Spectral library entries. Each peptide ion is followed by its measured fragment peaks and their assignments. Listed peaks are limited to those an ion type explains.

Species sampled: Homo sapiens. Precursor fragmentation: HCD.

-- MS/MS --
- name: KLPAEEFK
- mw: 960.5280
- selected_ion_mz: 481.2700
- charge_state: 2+
#Mass	RA	label
120.081	3	imm(F)
129.103	100	y1-H2O
130.087	3	y1-NH3
141.102	5	internal PA-CO
147.113	6	y1
169.097	8	internal PA
201.087	3	internal AE
224.176	8	b2-H2O
225.160	4	b2-NH3
241.082	2	internal EE-H2O
242.187	7	b2
259.092	4	internal EE
276.172	3	y2-H2O
294.182	18	y2
298.140	14	internal PAE
330.130	4	internal AEE
360.682	12	y6^2
388.148	2	internal EEF-H2O
405.214	8	y3-H2O
406.161	3	internal EEF
423.225	5	y3
427.183	27	internal PAEE
477.200	1	internal AEEF
534.258	4	y4-H2O
552.267	8	y4
574.252	12	internal PAEEF
623.305	10	y5
651.338	1	b6-NH3
702.348	5	y6-H2O
720.358	97	y6
815.434	1	b7
833.441	9	y7
Assignment confidence: 0.99

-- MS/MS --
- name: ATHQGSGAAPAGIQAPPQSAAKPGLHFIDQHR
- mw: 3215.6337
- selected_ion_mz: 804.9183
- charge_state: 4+
#Mass	RA	label
141.103	3	internal AP-CO
169.097	5	internal AP
175.119	6	y1
200.104	4	internal QA
226.119	9	internal PQ
242.150	3	internal IQ
266.126	3	internal HQ
299.172	4	internal GIQ
310.151	3	b3
339.203	6	internal PAGI
438.210	5	b4
440.238	21	y3
467.263	13	internal PAGIQ
495.230	4	b5
503.740	9	b12^2
538.301	8	internal PAGIQA
551.278	4	b13-H2O^2
552.278	5	internal PPQSAA
555.266	3	y4
560.282	14	b13^2
601.326	4	y16^3
610.322	6	y10^2
615.308	4	b14-H2O^2
615.807	5	b14-H2O^2 isotope
624.311	19	b14^2
633.672	46	y17^3
650.823	5	b15-H2O^2
651.322	6	y5-NH3
657.352	5	y18^3
659.830	30	b15^2
668.345	4	y5
763.353	3	b9-H2O
781.360	43	b9
788.924	4	y14^2
812.770	5	y23^3
815.417	6	y6
901.479	20	y16^2
941.000	4	y17-H2O^2
941.500	6	y17-NH3^2
949.458	9	b11
950.005	100	y17^2
952.485	4	y7
985.524	26	y18^2
1006.471	22	b12
1040.551	3	y19-H2O^2
1041.044	12	y19-NH3^2
1049.550	9	y19^2
1119.557	16	b13
1219.640	11	y10
1247.618	6	b14
1318.654	29	b15
Assignment confidence: 0.99

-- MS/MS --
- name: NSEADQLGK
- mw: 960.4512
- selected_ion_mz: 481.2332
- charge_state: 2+
#Mass	RA	label
129.102	11	y1-H2O
130.086	3	y1-NH3
147.113	7	y1
174.087	42	a2
184.072	7	b2-H2O
185.055	11	b2-NH3
186.124	5	y2-H2O
189.087	16	internal SE-CO
199.071	5	internal SE-H2O
202.082	39	b2
204.134	44	y2
217.082	22	internal SE
244.093	7	internal DQ
270.108	2	internal SEA-H2O
288.117	2	internal SEA
313.114	9	b3-H2O
314.098	7	b3-NH3
315.131	12	internal ADQ
317.218	23	y3
331.125	15	b3
385.136	3	b4-NH3
427.268	3	y4-H2O
445.276	20	y4
472.227	12	precursor-H2O^2
542.294	2	y5-H2O
560.304	34	y5
631.341	100	y6
742.371	16	y7-H2O
760.383	62	y7
829.408	4	y8-H2O
847.413	22	y8
Assignment confidence: 0.99

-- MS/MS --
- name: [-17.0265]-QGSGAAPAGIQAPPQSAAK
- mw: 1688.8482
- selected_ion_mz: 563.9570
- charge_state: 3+
#Mass	RA	label
129.102	5	y1-H2O
141.102	6	internal AP-CO
147.113	6	y1
169.098	9	internal AP
172.109	2	internal QA-CO
200.104	2	internal QA
216.098	2	internal QS
226.119	13	internal PQ
238.082	4	b3-H2O
242.148	3	internal IQ
256.093	2	b3
285.120	8	a4
289.188	2	y3
295.104	14	b4-H2O
297.155	5	internal QAP
299.170	2	internal GIQ
313.115	62	b4
313.151	2	internal PQS
339.202	15	internal PAGI
349.695	6	y7^2
356.157	20	a5
366.143	5	b5-H2O
376.220	3	y4
384.152	76	b5
410.240	5	internal IQAP
437.180	5	b6-H2O
440.238	5	y9-H2O^2
455.189	38	b6
467.263	17	internal PAGIQ
538.300	22	internal PAGIQA
601.335	21	y6
609.335	8	y13-H2O^2
618.341	6	y13^2
623.287	8	b8
653.864	3	y14^2
698.384	100	y7
769.423	37	y8
793.387	3	b10
880.459	15	y9-NH3
897.485	13	y9
1067.589	5	y11
1138.623	2	y12
Assignment confidence: 0.99